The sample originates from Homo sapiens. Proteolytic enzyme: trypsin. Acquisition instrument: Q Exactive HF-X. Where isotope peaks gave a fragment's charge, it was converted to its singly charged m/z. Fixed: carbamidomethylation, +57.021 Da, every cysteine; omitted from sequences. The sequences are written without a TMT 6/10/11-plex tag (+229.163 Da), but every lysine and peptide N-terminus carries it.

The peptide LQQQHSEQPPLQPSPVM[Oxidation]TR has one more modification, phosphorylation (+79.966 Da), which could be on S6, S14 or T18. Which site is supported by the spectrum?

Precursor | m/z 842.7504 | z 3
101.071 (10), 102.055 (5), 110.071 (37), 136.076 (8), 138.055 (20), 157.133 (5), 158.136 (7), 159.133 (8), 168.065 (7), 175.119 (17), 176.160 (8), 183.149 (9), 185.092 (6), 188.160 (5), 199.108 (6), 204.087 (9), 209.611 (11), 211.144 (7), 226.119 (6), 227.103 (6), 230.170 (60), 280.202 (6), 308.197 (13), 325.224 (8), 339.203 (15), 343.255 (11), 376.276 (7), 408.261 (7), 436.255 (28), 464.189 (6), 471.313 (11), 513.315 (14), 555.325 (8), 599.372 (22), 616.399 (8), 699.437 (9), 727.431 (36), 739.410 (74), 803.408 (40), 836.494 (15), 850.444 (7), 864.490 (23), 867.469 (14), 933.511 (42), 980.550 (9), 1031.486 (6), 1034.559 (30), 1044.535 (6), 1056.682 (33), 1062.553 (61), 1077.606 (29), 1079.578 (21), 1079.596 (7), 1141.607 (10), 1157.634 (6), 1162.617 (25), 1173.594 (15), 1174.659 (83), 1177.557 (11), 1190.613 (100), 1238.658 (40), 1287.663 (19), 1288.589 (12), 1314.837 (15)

Checked against y7 at 803.408, y11 at 1238.658 and b8 at 1288.589: S6 fits, no fit for S14. Fits S6, not T18: y7 at 803.408, y11 at 1238.658 and b8 at 1288.589. The position is S6, as in LQQQHS[Phospho]EQPPLQPSPVM[Oxidation]TR.

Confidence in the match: near certain
Interpreted peaks: 175.119 y1, 803.408 y7, 1141.607 y10, 1238.658 y11, 343.255 b1, 471.313 b2, 599.372 b3, 727.431 b4, 864.490 b5, 1031.486 b6, 1288.589 b8, 555.325 y5-CH4SO, 739.410 y7-CH4SO, 867.469 y8-CH4SO, 980.550 y9-CH4SO, 1077.606 y10-CH4SO, 1174.659 y11-CH4SO, 933.511 b6-H3PO4, 1062.553 b7-H3PO4, 1190.613 b8-H3PO4, 1287.663 b9-H3PO4, 699.437 a4, 836.494 a5, 183.149 internal PL-CO, 185.092 internal PS, 211.144 internal PL, 226.119 internal QP, 308.197 internal PPL, 339.203 internal PLQ, 436.255 internal QPPL, 101.071 Imm-Q, 102.055 Imm-E, 110.071 Imm-H, 230.170 whole tag